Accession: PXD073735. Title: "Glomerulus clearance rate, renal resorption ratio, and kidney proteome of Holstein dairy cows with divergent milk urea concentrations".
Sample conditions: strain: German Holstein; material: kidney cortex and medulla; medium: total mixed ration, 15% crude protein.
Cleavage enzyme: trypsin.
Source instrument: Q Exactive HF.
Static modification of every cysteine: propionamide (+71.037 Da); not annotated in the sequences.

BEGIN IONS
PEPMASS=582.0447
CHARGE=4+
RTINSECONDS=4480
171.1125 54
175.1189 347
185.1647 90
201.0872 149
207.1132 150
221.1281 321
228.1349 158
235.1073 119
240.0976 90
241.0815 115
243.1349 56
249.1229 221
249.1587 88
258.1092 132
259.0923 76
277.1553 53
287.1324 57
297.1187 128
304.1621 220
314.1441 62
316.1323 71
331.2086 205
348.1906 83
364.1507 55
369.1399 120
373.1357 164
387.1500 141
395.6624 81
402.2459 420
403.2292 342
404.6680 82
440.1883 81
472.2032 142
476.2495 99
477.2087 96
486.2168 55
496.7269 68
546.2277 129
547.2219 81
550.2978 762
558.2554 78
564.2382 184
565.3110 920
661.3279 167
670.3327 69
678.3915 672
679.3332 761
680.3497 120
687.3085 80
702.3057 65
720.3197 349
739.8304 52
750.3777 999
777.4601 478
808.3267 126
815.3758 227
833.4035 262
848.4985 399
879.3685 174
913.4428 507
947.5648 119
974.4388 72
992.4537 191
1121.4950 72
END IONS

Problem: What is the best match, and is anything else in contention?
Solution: QGQYSPM[Oxidation]AIEEQVAVIYAGVR
Confidence: almost certain, 99%

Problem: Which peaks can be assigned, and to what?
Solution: y1+ = 175.1189, AGV internal = 228.1349, b3-NH3+ = 297.1187, b3+ = 314.1441, PM[Oxidation]A internal = 316.1323, y3+ = 331.2086, EEQ-H2O internal = 369.1399, EEQ internal = 387.1500, y4+ = 402.2459, b4+ = 477.2087, EEQV internal = 486.2168, b5-H2O+ = 546.2277, b5-NH3+ = 547.2219, PM[Oxidation]AIE internal = 558.2554, b5+ = 564.2382, y5+ = 565.3110, y6+ = 678.3915, y7+ = 777.4601, b7+ = 808.3267, y8+ = 848.4985, b8+ = 879.3685, y9+ = 947.5648, b9-H2O+ = 974.4388, b9+ = 992.4537, b10+ = 1121.4950
Likely also present: TFVQEDIYAEFVER (3+, m/z 582.62): b2+ = 249.1229, y2+ = 304.1621, b3+ = 348.1906, y3+ = 403.2292, b4+ = 476.2495, y4+ = 550.2978, b6+ = 720.3197, y6+ = 750.3777, b7+ = 833.4035, y7+ = 913.4428